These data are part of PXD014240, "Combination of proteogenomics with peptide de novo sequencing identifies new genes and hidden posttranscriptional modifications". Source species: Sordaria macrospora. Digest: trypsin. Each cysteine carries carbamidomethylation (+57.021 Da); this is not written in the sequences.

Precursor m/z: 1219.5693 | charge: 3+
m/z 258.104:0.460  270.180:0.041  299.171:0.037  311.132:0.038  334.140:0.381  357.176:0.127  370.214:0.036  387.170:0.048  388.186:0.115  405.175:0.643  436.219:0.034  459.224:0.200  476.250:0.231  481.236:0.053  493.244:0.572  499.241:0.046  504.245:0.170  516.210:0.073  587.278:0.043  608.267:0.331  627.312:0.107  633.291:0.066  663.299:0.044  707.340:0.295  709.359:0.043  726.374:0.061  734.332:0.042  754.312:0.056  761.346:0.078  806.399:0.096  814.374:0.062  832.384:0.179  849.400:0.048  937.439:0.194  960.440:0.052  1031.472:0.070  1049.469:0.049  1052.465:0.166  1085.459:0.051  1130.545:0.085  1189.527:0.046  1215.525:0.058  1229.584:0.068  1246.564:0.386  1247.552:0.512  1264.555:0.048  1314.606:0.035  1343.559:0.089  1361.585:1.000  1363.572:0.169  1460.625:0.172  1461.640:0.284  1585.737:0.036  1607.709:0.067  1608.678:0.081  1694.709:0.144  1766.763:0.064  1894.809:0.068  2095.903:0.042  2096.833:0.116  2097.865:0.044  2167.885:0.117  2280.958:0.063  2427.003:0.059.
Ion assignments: 270.180: internal-AVV | 299.171: internal-QAV | 334.140: b3 | 357.176: internal-VEQ | 387.170: b4-H2O | 405.175: b4 | 436.219: y4 | 476.250: a5 | 493.244: y5 | 504.245: b5 | 608.267: y6 | 633.291: b6 | 707.340: y7 | 761.346: b7 | 806.399: y8 | 814.374: b8-H2O | 832.384: b8 | 937.439: y9 | 960.440: b9 | 1031.472: b10 | 1052.465: y10 | 1130.545: b11 | 1189.527: y11 | 1246.564: y12 | 1343.559: y13-H2O | 1361.585: y13 | 1460.625: y14 | 1461.640: y14 13C | 1607.709: y15 | 1894.809: y18 | 2167.885: y21
Possible identities:
  FGEAVEQAQAVVFLASDEASFVN[+0.9840]GHDMVVDGGMTK	98%
Calculated monoisotopic mass: 3655.6811 Da
Order taken from the database: F1-E3, V12-L14, A15-D17, E18-S20, G32-K35